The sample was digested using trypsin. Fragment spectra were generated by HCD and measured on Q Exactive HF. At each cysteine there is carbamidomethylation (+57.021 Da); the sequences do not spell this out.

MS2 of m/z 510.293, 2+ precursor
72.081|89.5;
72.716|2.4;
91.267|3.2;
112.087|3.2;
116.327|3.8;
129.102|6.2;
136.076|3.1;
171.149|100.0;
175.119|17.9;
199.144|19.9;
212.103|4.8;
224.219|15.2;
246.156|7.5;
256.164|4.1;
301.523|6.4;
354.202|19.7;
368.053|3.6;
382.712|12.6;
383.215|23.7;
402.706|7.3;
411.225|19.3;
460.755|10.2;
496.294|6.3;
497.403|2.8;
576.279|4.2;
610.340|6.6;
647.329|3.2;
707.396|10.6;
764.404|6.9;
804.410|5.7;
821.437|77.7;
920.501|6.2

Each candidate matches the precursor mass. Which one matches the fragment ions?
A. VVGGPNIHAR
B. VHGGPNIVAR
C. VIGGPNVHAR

Option A. Matches among the b and y ions: 14 for A, 4 for B and 5 for C.

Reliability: 99%
Matched peaks: 175.119 = y1; 246.156 = y2; 383.215 = y3; 496.294 = y4; 610.340 = y5; 707.396 = y6; 354.202 = y6++; 382.712 = y7++; 821.437 = y8; 411.225 = y8++; 920.501 = y9; 460.755 = y9++; 199.144 = b2; 256.164 = b3; 804.410 = y8-NH3; 402.706 = y8-NH3++; 171.149 = a2; 212.103 = internal PN; 72.081 = immonium V; 112.087 = immonium R-NH3